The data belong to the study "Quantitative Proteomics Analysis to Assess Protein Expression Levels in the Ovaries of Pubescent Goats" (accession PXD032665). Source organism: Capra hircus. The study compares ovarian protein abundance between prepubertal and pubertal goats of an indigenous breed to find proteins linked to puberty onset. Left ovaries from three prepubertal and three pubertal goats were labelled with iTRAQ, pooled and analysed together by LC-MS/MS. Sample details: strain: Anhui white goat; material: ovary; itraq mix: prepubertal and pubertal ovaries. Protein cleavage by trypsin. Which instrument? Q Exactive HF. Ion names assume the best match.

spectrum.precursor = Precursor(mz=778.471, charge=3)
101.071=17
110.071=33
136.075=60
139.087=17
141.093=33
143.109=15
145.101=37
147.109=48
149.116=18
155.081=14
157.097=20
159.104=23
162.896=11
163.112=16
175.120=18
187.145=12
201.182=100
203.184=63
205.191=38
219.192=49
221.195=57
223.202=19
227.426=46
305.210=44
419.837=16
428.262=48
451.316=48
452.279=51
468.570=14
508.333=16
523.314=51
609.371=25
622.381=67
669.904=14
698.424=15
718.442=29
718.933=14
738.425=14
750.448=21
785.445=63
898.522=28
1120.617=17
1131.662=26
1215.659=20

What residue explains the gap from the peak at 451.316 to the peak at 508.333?
Observed 57.017, residue mass 57.021, matched to glycine (G).

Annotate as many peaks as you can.
imm. Y (136.08), cleaved tag (305.21), y1 (451.32), b1 (452.28), y2 (508.33), b2 (523.31), b3 (622.38), y7²⁺ (669.90), y8²⁺ (718.44), y4 (738.43), b4 (785.45), b5 (898.52)

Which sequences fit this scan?
(+304.21)-FAVYLPPK(+304.21)AETGK(+304.21)
Confidence: near certain, 99%
Alternatives: -

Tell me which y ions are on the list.
y1, y2, y4, y7 and y8.

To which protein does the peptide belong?
S-formylglutathione hydrolase (ESD, A0A452FIG7), residues 32 to 44 (not unique: other genes encoding it, 3).